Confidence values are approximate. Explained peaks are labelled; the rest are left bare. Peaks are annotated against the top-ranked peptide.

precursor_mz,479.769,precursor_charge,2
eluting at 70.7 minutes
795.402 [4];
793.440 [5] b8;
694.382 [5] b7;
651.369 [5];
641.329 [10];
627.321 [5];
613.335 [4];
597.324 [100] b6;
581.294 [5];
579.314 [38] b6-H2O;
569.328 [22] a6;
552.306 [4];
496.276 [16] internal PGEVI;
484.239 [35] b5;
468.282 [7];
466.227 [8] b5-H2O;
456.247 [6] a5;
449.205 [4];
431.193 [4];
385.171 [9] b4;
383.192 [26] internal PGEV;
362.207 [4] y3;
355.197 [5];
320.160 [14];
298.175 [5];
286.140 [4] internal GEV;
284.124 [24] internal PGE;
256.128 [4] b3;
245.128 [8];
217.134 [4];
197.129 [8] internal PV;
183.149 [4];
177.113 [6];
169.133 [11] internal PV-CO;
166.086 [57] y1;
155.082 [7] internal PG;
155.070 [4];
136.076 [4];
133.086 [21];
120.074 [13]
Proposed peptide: TPGEVIPVF
Certainty: 99%
Explained intensity: 74% | Measured neutral mass: 957.523 Da | Residues whose order the peaks leave open: T1-G3
Probable second peptide in the scan: FPIPGEPGF/2 at m/z 480.75, with b2 245.128, y3 320.160, y4 449.205, b6 641.329, b8 795.402

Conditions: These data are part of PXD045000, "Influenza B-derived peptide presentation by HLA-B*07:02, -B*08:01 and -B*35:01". The sample derives from Homo sapiens. Cryomilled cell lysis, HLA-I immunoaffinity purification with W6/32, acid elution, RP-HPLC fractionation pooled into 9 pools, iRT peptides spiked; DDA LC-MS/MS on Q Exactive Plus. Sample conditions: strain: C1R.B*35:01; material: B-lymphoblastoid cells; genotype: transfected with HLA-B*35:01; treatment: uninfected; extract: HLA class I peptides immunopurified with W6/32 antibody; fraction: pool 8. Which protease was used? None; the peptides were measured undigested.